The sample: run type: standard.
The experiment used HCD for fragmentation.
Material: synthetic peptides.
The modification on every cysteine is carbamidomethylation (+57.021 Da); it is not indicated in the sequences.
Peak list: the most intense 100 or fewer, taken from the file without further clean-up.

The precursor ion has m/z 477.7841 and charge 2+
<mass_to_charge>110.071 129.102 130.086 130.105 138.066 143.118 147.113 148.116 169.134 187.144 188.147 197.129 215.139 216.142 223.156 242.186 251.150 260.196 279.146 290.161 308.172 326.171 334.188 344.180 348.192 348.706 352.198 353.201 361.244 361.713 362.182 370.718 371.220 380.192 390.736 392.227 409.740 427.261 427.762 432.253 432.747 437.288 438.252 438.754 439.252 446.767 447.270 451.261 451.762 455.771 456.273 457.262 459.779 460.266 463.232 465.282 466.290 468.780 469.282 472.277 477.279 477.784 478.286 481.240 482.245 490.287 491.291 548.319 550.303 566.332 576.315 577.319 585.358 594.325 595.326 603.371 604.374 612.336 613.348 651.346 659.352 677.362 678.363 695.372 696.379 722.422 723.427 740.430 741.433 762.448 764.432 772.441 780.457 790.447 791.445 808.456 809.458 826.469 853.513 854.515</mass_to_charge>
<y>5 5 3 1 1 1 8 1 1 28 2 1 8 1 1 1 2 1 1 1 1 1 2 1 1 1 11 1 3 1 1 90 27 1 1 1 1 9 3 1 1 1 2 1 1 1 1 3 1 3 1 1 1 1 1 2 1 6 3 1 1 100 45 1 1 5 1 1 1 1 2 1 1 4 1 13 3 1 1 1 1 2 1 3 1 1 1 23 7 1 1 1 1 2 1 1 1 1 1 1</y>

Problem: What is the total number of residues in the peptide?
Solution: Its length is 8 residues.

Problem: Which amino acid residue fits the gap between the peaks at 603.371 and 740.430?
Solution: Peak-to-peak difference 137.059; matches histidine (H), residue mass 137.059.

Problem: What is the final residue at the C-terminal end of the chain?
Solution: K, lysine.

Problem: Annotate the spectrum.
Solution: {"147.113": "y1 +K", "260.196": "y2 +L", "361.244": "y3 +T", "490.287": "y4 +E", "603.371": "y5 +L", "740.430": "y6 +H", "370.718": "y6++", "853.513": "y7 +L", "427.261": "y7++", "215.139": "b2 +TL", "352.198": "b3 +H", "465.282": "b4 +L", "594.325": "b5 +E", "695.372": "b6 +T", "348.192": "b6++", "808.456": "b7 +L", "129.102": "y1-H2O", "130.086": "y1-NH3", "242.186": "y2-H2O", "472.277": "y4-H2O", "585.358": "y5-H2O", "722.422": "y6-H2O", "361.713": "y6-H2O++", "197.129": "b2-H2O", "334.188": "b3-H2O", "576.315": "b5-H2O", "677.362": "b6-H2O", "790.447": "b7-H2O", "187.144": "a2", "437.288": "a4", "566.332": "a5", "780.457": "a7", "468.780": "p-H2O++", "477.784": "p++", "223.156": "int(LH-CO)", "251.150": "int(LH)", "326.171": "int(LET-H2O)", "344.180": "int(LET)", "362.182": "int(HLE-H2O)", "380.192": "int(HLE)", "457.262": "int(LETL)", "481.240": "int(HLET)", "110.071": "Imm-H", "130.105": "y1-H2O M+1", "148.116": "y1 M+1", "188.147": "a2 M+1", "216.142": "b2 M+1", "353.201": "b3 M+1", "371.220": "y6++ M+1", "427.762": "y7++ M+1", "466.290": "b4 M+1", "469.282": "p-H2O++ M+1", "478.286": "p++ M+1", "482.245": "int(HLET) M+1", "491.291": "y4 M+1", "577.319": "b5-H2O M+1", "595.326": "b5 M+1", "604.374": "y5 M+1", "678.363": "b6-H2O M+1", "696.379": "b6 M+1", "723.427": "y6-H2O M+1", "741.433": "y6 M+1", "791.445": "b7-H2O M+1", "809.458": "b7 M+1", "854.515": "y7 M+1"}

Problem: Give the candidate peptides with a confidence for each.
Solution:
1) TLHLETLK, 0.99

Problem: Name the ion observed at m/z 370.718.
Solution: The ion y6++ gives the peak at m/z 370.718; it corresponds to the last 6 residues (HLETLK), charge 2+.

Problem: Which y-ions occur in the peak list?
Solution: y1, y2, y3, y4, y5, y6 and y7.

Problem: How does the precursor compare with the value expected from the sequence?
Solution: Against the calculated m/z of 477.7846, the error is -1.0 ppm.

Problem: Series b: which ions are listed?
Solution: b2, b3, b4, b5, b6 and b7.